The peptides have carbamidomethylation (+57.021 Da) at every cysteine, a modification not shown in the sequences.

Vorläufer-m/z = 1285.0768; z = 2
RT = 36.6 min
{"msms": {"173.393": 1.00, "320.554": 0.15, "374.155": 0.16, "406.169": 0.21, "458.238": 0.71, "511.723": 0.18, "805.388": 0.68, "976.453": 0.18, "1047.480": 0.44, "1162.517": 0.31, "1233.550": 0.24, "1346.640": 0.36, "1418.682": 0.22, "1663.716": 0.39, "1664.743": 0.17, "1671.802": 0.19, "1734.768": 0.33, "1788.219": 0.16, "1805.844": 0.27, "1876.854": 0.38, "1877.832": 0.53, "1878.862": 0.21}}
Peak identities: 458.238 y4+, 805.388 y7+ +PSY, 976.453 y9+ +GN, 1047.480 y10+ +A, 1162.517 y11+ +D, 1233.550 y12+ +A, 1346.640 y13+ +L, 1734.768 y17+, 1876.854 y19+ +AA, 406.169 b3+ +YNQ
Candidate: YNQMGVAAADMALADAGNPSYPADR (very high)
Theoretical neutral mass: 2568.1373 Da
Intensity explained: 51%
Bond coverage: 10 of 24
Protein: 3-oxoacyl-[acyl-carrier-protein] synthase 2 (fabF2, A0A0D8FRM2)
Position in protein: 69-93

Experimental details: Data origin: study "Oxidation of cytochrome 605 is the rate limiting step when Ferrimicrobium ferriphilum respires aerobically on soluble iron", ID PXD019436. Material from Ferrimicrobium acidiphilum DSM 19497 was analysed. Experimental condition: run type: fraction series; strain: DSM 19497; material: cells; fraction: basic reverse phase fraction 08. The proteins underwent trypsin digestion. Fragment spectra were generated by HCD and measured on Orbitrap Fusion.